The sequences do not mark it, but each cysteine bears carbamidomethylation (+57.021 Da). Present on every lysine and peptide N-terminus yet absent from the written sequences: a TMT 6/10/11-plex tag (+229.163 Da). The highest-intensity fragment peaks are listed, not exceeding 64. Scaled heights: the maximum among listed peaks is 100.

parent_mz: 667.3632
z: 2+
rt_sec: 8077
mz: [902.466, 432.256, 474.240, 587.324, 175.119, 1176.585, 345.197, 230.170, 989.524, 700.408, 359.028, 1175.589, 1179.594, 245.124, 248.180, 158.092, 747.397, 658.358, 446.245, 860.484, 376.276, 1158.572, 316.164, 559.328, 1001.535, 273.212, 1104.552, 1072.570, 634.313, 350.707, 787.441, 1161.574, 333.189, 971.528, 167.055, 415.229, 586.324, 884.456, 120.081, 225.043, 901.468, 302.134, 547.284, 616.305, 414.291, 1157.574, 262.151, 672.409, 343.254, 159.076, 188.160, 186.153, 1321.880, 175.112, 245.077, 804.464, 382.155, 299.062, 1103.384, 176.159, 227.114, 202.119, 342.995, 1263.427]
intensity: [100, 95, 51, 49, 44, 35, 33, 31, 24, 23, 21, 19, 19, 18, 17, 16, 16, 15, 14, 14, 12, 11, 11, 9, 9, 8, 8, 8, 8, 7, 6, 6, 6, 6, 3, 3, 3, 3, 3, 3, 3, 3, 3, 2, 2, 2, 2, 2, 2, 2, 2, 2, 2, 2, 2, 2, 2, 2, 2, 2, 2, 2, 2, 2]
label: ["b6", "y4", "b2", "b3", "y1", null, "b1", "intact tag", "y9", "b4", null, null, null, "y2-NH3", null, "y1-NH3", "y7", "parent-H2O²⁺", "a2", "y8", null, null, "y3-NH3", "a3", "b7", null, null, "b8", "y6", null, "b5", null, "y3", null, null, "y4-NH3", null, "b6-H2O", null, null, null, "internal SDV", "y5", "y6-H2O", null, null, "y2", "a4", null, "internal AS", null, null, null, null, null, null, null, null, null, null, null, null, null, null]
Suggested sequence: DEILSDVASR (confident, 99%)
Calculated monoisotopic mass: 1332.7088 Da | Precursor mass error: +2.3 ppm | Explained intensity: 74% | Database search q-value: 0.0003 | Source protein: Cysteine protease ATG4B (ATG4B, Q9Y4P1) | Residues: 40-49 | Precursor neutral mass: 1332.712 Da | Residues whose order the peaks leave open: none

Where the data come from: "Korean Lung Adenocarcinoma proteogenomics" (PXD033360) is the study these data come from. The analysed material came from Homo sapiens. The enzyme used for digestion was trypsin. The measurements used Q Exactive as the mass spectrometer and HCD for fragmentation.